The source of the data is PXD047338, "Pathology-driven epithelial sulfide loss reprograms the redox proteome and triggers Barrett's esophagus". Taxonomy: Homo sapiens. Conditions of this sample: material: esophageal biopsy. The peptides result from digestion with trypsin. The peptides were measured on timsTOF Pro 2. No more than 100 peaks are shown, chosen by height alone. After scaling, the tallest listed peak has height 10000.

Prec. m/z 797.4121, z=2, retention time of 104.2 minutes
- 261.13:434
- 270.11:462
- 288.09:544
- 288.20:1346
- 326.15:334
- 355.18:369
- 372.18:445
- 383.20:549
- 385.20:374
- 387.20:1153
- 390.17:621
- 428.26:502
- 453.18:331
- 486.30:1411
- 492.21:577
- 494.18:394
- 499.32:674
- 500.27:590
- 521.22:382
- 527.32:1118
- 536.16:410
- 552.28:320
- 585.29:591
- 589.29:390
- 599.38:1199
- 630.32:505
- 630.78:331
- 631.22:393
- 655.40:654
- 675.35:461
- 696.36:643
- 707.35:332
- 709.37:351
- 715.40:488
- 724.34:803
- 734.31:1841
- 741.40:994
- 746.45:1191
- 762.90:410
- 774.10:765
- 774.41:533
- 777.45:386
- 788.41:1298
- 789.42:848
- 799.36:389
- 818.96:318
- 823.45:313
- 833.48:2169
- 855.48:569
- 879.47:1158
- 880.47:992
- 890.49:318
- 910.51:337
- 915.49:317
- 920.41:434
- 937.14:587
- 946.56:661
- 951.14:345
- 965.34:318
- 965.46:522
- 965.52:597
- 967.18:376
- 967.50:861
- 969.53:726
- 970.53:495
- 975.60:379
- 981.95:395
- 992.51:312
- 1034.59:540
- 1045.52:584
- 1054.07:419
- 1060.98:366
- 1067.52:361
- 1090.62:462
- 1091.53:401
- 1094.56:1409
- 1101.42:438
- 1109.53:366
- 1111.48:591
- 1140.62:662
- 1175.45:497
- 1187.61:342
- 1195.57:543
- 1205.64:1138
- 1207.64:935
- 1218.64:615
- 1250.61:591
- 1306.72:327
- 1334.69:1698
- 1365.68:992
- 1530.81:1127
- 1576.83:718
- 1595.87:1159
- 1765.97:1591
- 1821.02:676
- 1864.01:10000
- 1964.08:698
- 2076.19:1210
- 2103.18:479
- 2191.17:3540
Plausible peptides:
1. M(+15.99)IENGSLSFLPTLR 90%
Formula: C70H116N18O22S
Monoisotopic mass: 1592.8232 Da
Precursor mass error: -8.5 ppm
Explained intensity: 15%
Bond coverage: 8 of 13
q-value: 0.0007
Protein match: Biglycan (BGN, P21810)
Protein's organism: Homo sapiens
Marked peaks:
* 288.20 = y(2)+
* 486.30 = y(4)+
* 599.38 = y(5)+
* 746.45 = y(6)+
* 833.48 = y(7)+
* 946.56 = y(8)+
* 1090.62 = y(10)+
* 390.17 = b(3)+
* 1187.61 = y(11)-NH3+
* 715.40 = y(13)-NH3++
* 631.22 = b(6)-NH3+
* 788.41 = prec-H2O++